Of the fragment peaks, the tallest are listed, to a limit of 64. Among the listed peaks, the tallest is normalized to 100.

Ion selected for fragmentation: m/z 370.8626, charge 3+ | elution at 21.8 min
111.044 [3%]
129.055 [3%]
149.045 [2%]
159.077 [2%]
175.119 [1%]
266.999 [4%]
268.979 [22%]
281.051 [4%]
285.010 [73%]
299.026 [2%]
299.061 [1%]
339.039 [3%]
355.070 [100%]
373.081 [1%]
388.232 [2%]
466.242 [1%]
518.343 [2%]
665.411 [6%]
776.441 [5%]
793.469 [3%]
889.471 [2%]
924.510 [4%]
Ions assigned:
y5: 665.411
y6-NH3: 776.441
y7: 924.510
y6: 793.469
y6-H2O++: 388.232
a2: 159.077
y4: 518.343
y1: 175.119
Best match: DAMQFSKKR, 90%
Modified residues: none | Matched intensity: 11% | Bonds covered: 5 of 8 | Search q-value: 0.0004 | From protein: Zinc finger protein 281 (ZNF281, Q9Y2X9) | Protein positions: 533-541 | Organism: Homo sapiens | Observed mass: 1109.566 Da

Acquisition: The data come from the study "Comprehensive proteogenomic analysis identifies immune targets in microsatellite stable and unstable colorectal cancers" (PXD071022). The sample derives from Homo sapiens. Conditions of this sample: material: primary tumor tissue (colon); clinical group: colorectal adenocarcinoma; extract: HLA class I peptides (W6/32 immunoprecipitation). Keep in mind that nobody digested this sample with a protease before measuring it. Spectra were acquired on Orbitrap Ascend.